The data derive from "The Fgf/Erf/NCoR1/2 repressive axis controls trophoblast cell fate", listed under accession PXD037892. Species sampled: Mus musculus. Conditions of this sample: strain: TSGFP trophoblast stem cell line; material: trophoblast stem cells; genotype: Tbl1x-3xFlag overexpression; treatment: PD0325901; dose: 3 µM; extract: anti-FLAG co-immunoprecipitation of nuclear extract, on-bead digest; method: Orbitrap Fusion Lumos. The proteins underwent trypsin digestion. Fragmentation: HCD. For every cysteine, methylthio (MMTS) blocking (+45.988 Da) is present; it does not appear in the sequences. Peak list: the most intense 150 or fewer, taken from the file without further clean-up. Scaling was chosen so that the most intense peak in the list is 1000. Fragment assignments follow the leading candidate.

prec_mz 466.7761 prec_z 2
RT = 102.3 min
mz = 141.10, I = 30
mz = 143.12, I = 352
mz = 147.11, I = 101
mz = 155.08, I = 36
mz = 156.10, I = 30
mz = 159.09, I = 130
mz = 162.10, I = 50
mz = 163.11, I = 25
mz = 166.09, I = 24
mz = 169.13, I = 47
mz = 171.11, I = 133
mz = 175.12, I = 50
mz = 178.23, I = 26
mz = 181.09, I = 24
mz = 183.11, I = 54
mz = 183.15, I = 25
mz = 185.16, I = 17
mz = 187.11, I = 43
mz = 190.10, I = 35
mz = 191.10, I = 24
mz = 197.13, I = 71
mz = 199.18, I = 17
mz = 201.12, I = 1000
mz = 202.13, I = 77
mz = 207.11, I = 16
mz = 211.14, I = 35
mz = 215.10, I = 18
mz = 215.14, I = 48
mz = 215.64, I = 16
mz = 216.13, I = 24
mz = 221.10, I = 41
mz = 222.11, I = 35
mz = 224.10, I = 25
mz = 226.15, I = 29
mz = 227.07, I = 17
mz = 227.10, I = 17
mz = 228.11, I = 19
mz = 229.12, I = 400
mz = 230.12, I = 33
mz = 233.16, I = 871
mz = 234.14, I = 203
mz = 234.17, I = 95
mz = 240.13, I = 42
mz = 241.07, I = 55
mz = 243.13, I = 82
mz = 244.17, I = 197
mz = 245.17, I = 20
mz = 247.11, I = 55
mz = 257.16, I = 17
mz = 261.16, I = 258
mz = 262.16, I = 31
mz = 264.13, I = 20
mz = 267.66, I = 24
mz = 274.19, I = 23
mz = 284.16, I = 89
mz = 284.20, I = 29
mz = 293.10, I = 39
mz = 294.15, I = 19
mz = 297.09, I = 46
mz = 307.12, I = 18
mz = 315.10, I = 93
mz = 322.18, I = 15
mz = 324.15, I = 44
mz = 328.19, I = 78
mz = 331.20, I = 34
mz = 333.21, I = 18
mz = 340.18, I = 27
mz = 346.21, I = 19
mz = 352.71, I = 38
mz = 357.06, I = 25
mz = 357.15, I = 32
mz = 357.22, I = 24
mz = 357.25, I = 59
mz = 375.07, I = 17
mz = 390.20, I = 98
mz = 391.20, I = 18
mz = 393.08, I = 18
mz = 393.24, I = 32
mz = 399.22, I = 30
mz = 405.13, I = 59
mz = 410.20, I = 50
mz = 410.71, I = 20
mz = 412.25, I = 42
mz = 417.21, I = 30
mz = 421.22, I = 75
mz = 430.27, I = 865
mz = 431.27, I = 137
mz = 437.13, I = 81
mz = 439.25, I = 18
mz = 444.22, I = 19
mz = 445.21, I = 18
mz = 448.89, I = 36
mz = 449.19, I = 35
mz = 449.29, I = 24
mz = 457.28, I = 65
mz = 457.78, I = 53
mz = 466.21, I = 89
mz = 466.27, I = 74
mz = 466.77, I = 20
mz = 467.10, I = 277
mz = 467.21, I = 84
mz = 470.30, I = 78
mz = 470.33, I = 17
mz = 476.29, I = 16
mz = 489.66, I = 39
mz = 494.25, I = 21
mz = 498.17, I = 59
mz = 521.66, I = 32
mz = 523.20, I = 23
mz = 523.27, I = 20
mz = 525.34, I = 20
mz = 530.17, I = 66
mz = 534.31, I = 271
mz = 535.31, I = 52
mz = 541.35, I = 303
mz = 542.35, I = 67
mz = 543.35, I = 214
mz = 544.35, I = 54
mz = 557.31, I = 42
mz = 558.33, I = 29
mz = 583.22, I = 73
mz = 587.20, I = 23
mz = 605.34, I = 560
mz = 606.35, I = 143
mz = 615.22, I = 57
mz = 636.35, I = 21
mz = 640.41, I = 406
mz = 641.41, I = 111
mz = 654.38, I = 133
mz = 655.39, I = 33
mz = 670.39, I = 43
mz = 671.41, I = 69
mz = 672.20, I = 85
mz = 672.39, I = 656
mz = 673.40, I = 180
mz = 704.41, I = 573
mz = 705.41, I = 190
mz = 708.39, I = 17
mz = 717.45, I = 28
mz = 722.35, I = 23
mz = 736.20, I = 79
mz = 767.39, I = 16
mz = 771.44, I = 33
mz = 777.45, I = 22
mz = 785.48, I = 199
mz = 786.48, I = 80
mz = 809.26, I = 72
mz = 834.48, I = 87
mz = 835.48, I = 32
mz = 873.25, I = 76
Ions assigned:
147.11: y1
215.64: y4^2
216.13: y2-18
233.16: a2
234.14: y2
234.17: a2 13C
261.16: b2
262.16: b2 13C
284.16: internal PVS
322.18: internal EIP-18
328.19: y6-17^2
333.21: y3
340.18: internal EIP
390.20: b3
391.20: b3 13C
393.24: y7^2
412.25: y4-18
430.27: y4
431.27: y4 13C
439.25: internal EIPV
466.77: precursor^2
525.34: y5-18
543.35: y5
544.35: y5 13C
654.38: y6-18
655.39: y6-18 13C
672.39: y6
673.40: y6 13C
785.48: y7
786.48: y7 13C
Leading candidate: FLEIPVSK 99%
Explained intensity: 33%; Source protein: Origin recognition complex subunit 1 (Orc1, Q9Z1N2); Location: 91-98; Protein's organism: Mus musculus; Precursor neutral mass: 931.538 Da
Further peaks fit a co-eluting peptide: DIVALM(ox)VR (2+, m/z 466.77): y1 175.12, b2 229.12, y2 274.19, b4 399.22, y3 421.22, y4 534.31, y5 605.34, y6 704.41